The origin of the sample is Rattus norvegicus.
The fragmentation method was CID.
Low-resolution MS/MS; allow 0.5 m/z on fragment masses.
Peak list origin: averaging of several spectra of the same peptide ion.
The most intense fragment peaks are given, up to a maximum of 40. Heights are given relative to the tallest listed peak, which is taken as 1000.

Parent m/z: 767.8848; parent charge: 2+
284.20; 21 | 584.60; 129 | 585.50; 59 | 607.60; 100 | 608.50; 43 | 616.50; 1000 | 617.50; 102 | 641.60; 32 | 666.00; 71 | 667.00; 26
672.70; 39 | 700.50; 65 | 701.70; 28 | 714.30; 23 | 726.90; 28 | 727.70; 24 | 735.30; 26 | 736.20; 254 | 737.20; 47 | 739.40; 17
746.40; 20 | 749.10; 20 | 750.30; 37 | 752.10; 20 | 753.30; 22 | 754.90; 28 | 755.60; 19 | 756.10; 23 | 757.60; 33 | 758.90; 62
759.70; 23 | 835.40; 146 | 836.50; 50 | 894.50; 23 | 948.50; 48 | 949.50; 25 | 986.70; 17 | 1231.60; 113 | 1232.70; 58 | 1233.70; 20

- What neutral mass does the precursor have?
  (m/z − 1.00728) × 2 = 1533.755 Da.

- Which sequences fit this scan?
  {"GFVPWLGHTM[+15.9949]AFR": "99%"}

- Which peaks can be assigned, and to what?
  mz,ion
607.60,b11++ or y10-H2O++
616.50,y10++
641.60,y5
666.00,y11++
700.50,b6
739.40,b7-H2O
757.60,b7
758.90,parent-H2O++
835.40,y7
836.50,y7 iso1
894.50,b8
948.50,y8
949.50,y8 iso1
1231.60,y10
1232.70,y10 iso1